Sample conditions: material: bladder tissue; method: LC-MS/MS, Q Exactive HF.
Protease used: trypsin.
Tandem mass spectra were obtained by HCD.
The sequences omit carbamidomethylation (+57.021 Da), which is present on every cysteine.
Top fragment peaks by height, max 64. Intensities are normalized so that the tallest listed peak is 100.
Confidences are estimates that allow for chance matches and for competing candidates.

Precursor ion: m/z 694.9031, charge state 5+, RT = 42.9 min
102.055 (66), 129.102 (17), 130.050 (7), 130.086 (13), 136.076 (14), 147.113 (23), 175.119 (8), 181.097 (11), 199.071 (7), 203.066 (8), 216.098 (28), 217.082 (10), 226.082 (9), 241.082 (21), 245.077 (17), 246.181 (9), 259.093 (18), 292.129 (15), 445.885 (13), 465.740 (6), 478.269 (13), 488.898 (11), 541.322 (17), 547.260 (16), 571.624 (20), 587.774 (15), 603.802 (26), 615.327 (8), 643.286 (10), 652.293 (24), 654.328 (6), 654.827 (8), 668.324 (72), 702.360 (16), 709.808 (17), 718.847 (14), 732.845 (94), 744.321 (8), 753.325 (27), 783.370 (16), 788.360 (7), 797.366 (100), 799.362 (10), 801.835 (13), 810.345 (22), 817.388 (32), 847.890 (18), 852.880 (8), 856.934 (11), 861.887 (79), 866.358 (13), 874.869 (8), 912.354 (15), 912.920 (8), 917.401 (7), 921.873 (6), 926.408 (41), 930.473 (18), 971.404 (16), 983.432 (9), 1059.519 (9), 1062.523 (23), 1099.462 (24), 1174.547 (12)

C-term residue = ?
Lysine [K].

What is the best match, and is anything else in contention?
RHEEQQRELEEEEENSDEDELDSHTMVK (confidence 99%)

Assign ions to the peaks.
imm. E (102.055); y1-H2O (129.102); y1-NH3 (130.086); y1 (147.113); int SD (203.066); int DE-CO (217.082); int EE-H2O (241.082); int DE (245.077); y2 (246.181); int EE (259.093); b10+++ (445.885); y8++ (465.740); y4 (478.269); b11+++ (488.898); b8++ (547.260); y10++ (587.774); b9++ (603.802); y5 (615.327); y11-H2O++ (643.286); y11++ (652.293); b10++ (668.324); y6 (702.360); y12++ (709.808); b11++ (732.845); y13-H2O++ (744.321); y13++ (753.325); b12-H2O++ (788.360); b12++ (797.366); y14-NH3++ (801.835); y14++ (810.345); y7 (817.388); b13-H2O++ (852.880); b13++ (861.887); y15-NH3++ (866.358); y15++ (874.869); b14-H2O++ (917.401); b14++ (926.408); y8 (930.473); b15++ (983.432); y9 (1059.519); y10 (1174.547)

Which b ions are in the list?
b8, b9, b10, b11, b12, b13, b14 and b15.

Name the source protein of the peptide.
Serine/threonine-protein kinase 3 (STK3, Q13188), residues 301 to 328.

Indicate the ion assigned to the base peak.
The peak at m/z 797.366 comes from b12++, that is, the first 12 residues (RHEEQQRELEEE), charge 2+.